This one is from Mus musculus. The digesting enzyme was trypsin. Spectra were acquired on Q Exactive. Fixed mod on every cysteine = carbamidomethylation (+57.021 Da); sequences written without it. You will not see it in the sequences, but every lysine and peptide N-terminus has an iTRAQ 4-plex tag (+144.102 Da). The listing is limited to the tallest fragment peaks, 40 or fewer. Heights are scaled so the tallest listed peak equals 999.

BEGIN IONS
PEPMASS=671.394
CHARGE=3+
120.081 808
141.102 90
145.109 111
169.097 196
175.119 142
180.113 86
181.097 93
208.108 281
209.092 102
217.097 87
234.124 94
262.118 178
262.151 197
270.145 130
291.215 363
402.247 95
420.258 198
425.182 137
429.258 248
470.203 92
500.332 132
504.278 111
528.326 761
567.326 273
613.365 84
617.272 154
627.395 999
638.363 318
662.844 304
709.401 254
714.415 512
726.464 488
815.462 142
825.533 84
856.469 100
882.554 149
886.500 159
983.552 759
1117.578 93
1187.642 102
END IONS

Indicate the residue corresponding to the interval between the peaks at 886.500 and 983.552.
The distance between the peaks is 97.052, which fits the residue mass of proline (P), 97.053.

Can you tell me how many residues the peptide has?
The peptide has 18 residues.

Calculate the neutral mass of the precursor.
Applying (m/z − 1.00728) × 3 yields 2011.160 Da.

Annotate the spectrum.
immonium F 120.08, internal-PA-28 141.10, tag ion 145.11, internal-PA 169.10, y1 175.12, y2 262.15, internal-PAT 270.15, b3 429.26, a4 500.33, y4 504.28, b4 528.33, b5 627.40, y6 714.42, b6 726.46, y7 815.46, b7 825.53, b8 882.55, y8 886.50, y9 983.55, y11 1187.64

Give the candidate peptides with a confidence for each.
{"NIGVVVVGFPATPIIESR": "99%"}

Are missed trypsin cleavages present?
Missed sites: 0.

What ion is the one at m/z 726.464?
Identity of m/z 726.464: b6 - the first 6 residues (NIGVVV), charge 1+.

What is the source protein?
Serine palmitoyltransferase 2 (Sptlc2, P97363), residues 488 to 505 (shared; other genes: 1).

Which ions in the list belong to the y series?
y1, y2, y4, y6, y7, y8, y9 and y11.